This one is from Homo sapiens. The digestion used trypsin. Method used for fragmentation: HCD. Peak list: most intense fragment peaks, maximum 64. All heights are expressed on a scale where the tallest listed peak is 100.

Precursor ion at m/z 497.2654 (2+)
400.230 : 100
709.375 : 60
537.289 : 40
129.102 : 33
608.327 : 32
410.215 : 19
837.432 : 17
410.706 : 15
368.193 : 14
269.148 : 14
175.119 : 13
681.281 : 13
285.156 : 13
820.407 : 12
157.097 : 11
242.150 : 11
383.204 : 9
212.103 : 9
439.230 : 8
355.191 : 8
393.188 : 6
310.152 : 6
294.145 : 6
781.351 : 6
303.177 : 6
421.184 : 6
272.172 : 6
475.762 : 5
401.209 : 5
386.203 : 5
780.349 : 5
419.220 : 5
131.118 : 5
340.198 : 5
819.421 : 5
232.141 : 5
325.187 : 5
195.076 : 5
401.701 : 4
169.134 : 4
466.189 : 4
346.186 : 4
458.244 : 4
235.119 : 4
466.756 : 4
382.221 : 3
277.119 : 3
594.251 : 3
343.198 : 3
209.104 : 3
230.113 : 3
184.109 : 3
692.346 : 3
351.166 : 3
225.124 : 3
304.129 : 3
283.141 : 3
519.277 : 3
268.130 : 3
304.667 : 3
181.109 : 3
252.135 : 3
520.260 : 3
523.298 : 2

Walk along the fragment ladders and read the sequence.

For the precursor at m/z 497.2654 in charge state 2+, the neutral mass is 992.516 Da.

y-ion series, C-terminus onward, starting at 19.018 (water plus a proton):
y1 175.119: +156.101 = R
y2 232.141: +57.022 = G
y3 303.177: +71.036 = A
y4 400.230: +97.053 = P
y5 537.289: +137.059 = H
y6 608.327: +71.038 = A
y7 709.375: +101.048 = T
y8 837.432: +128.057 = Q
Delta (MH+ - last y): 156.09 = a gap consistent with R, or G + V

From a start of one proton (1.007), the b ions read from the N-terminal end:
b(n) 157.097: +156.090 = a gap consistent with R, or G + V
b(n) 285.156: +128.059 = Q
b(n) 386.203: +101.047 = T

Result: [gap 156.090]QTAHPAGR, incomplete where a mass is shown.

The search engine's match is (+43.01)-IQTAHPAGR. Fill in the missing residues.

156.090 = (+43.01)-I (calculated 156.090)
The whole peptide comes to 992.515 Da, against 992.516 measured.

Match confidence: secure, 99%
Ions assigned:
  129.102 a1
  157.097 b1
  175.119 y1
  181.109 internal AH-CO
  209.104 internal AH
  212.103 internal QT-H2O
  230.113 internal QT
  232.141 y2
  235.119 internal HP
  268.130 b2-NH3
  269.148 y5 2+
  285.156 b2
  303.177 y3
  304.667 y6 2+
  310.152 internal TAH
  355.191 y7 2+
  368.193 b3-H2O
  382.221 y4-H2O
  383.204 y4-NH3
  386.203 b3
  400.230 y4
  401.701 b8-NH3 2+
  410.706 y8-NH3 2+
  419.220 y8 2+
  439.230 b4-H2O
  520.260 y5-NH3
  537.289 y5
  608.327 y6
  692.346 y7-NH3
  709.375 y7
  820.407 y8-NH3
  837.432 y8